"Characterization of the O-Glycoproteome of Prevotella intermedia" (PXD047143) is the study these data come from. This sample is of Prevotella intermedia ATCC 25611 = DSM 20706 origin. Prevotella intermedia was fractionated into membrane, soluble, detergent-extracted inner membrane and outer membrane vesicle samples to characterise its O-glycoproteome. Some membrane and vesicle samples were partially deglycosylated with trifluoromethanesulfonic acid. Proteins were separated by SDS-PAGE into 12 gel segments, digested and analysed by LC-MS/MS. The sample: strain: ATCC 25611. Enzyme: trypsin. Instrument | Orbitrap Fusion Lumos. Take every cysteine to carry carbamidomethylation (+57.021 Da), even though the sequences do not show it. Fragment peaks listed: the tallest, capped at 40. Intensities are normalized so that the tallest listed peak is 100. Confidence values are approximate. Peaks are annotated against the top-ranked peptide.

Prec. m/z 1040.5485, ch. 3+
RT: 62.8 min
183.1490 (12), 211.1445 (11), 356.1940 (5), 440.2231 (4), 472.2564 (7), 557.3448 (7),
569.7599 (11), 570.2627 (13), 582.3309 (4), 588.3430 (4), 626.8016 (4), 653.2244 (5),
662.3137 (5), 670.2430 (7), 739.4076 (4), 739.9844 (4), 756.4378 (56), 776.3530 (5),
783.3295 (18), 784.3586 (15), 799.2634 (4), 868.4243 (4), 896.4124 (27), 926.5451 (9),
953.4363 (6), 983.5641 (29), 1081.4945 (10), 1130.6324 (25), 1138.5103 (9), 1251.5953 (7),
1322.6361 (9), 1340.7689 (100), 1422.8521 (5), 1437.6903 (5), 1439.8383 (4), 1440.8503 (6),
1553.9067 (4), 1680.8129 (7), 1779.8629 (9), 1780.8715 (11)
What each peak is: 588.3430 [y6]; 756.4378 [y8]; 926.5451 [y10]; 983.5641 [y11]; 1130.6324 [y12]; 1340.7689 [y14]; 1439.8383 [y15]; 670.2430 [b6]; 783.3295 [b7]; 896.4124 [b8]; 953.4363 [b9]; 1081.4945 [b10]; 1138.5103 [b11]; 569.7599 [b11²⁺]; 1251.5953 [b12]; 1322.6361 [b13]; 784.3586 [b15²⁺]; 1680.8129 [b16]; 1779.8629 [b17]; 739.4076 [y8-NH3]; 653.2244 [b6-NH3]; 183.1490 [int. PL-CO]; 211.1445 [int. PL]; 356.1940 [int. IGQG]; 472.2564 [int. PLFGG]; 570.2627 [b11²⁺ M+1]; 1440.8503 [y15 M+1]; 1780.8715 [b17 M+1]
Best candidate: HDSNSELIGQGLANMLVPLFGGIPATGAIAR - 0.99
PTMs: none; Theoretical neutral mass: 3118.6234 Da; Precursor error: +0.1 ppm; Explained intensity: 89%; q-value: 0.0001; Precursor neutral mass: 3118.624 Da